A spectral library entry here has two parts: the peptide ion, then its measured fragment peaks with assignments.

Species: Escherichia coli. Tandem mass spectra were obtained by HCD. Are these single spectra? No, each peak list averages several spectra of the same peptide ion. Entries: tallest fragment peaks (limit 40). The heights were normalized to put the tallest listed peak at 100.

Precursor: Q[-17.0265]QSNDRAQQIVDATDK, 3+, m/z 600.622
129.066 : 14; 129.102 : 53 y1-18; 130.086 : 20 y1-17; 136.076 : 20; 147.113 : 29 y1; 157.133 : 14
158.092 : 17; 173.128 : 9; 175.119 : 79; 183.113 : 12; 185.128 : 10; 186.123 : 18
187.108 : 10; 200.103 : 12; 200.139 : 17; 212.104 : 9 a2; 226.155 : 17; 240.098 : 25 b2
244.166 : 100; 245.132 : 21; 251.102 : 15; 262.140 : 11 y2; 267.149 : 13; 289.133 : 52
295.144 : 30; 357.249 : 19; 434.224 : 15 y4; 549.251 : 16 y5; 583.271 : 37; 648.320 : 24 y6
670.388 : 11; 761.405 : 12 y7; 801.382 : 9; 802.422 : 18; 902.498 : 10; 903.490 : 21
911.393 : 19 b8; 921.315 : 9; 1039.445 : 15 b9; 1065.554 : 15
Match confidence: high, 99%

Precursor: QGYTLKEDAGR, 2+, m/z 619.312
129.102 : 19; 136.076 : 22 imm Y; 147.113 : 7; 175.119 : 19 y1; 186.087 : 7 b2; 247.108 : 16
265.118 : 56 y5-18^2; 275.102 : 14; 293.113 : 25; 303.178 : 27 y3; 318.144 : 14; 346.139 : 40
349.150 : 7 b3; 360.198 : 37; 364.149 : 15; 415.162 : 10; 417.171 : 7; 418.204 : 7 y4
428.718 : 8; 433.169 : 9 b4-17; 475.226 : 28; 518.220 : 8; 526.771 : 9 y9^2; 547.245 : 19 y5
555.283 : 9 y10^2; 574.294 : 37; 591.308 : 12; 601.293 : 11; 601.793 : 16; 610.307 : 63 prec-18^2
610.800 : 100 prec-17^2; 675.341 : 26 y6; 702.352 : 37; 788.423 : 15 y7; 803.399 : 67 b7-17; 874.437 : 46
889.471 : 20 y8; 918.422 : 7 b8-17; 945.474 : 50; 1052.537 : 7 y9
Match confidence: high, 99%